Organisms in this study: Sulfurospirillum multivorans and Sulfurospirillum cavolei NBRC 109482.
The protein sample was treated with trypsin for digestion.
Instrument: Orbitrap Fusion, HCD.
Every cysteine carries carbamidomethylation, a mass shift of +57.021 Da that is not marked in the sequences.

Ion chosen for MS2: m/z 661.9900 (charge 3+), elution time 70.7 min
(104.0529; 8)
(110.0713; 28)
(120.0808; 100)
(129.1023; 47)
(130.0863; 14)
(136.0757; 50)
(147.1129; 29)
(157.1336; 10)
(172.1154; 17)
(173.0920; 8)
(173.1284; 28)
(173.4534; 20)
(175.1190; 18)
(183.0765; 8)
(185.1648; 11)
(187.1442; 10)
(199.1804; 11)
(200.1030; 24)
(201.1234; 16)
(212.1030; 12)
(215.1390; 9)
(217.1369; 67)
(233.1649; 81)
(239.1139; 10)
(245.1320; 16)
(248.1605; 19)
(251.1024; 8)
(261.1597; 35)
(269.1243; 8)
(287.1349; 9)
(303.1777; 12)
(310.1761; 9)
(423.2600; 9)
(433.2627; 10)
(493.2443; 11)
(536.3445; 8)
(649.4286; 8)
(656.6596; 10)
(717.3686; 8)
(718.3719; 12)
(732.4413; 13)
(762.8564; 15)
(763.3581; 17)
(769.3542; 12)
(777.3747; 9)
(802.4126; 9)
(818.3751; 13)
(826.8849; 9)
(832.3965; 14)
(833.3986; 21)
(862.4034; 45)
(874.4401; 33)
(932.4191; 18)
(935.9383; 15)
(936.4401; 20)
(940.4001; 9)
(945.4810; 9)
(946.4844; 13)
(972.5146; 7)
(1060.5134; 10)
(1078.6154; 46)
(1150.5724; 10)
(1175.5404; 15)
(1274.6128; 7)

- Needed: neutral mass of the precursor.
  That works out to 1982.948 Da: (m/z − 1.00728) × 3.

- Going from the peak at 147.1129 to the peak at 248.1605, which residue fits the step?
  The difference is 101.0476, which corresponds to threonine (T), residue mass 101.0477.

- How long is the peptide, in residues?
  It has 16 residues.

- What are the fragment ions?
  {"y1 +K": 147.1129, "y2 +T": 248.1605, "y4 +NM": 493.2443, "y6 +FE": 769.3542, "y7 +Y": 932.4191, "y8 +K": 1060.5134, "y9 +D": 1175.5404, "y10 +V": 1274.6128, "y12(2+) +SY": 762.8564, "y13(2+) +Q": 826.8849, "y14(2+) +A": 862.4034, "y15(2+) +F": 935.9383, "b2 +LF": 261.1597, "y1-H2O": 129.1023, "y1-NH3": 130.0863, "y13-NH3(2+)": 818.3751, "a2": 233.1649, "int(AQ)": 200.1030, "int(SY)": 251.1024, "int(AQS-H2O)": 269.1243, "int(AQS)": 287.1349, "imm. M": 104.0529, "imm. F": 120.0808, "imm. Y": 136.0757, "y12(2+) iso1": 763.3581, "y15(2+) iso1": 936.4401}

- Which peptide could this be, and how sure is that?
  * LFAQSYVDKYFENMTK [almost certain, 99%]

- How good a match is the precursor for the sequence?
  The computed m/z is 661.9889; the error is therefore +1.7 ppm.

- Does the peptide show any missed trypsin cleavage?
  Uncut after K9; total 1.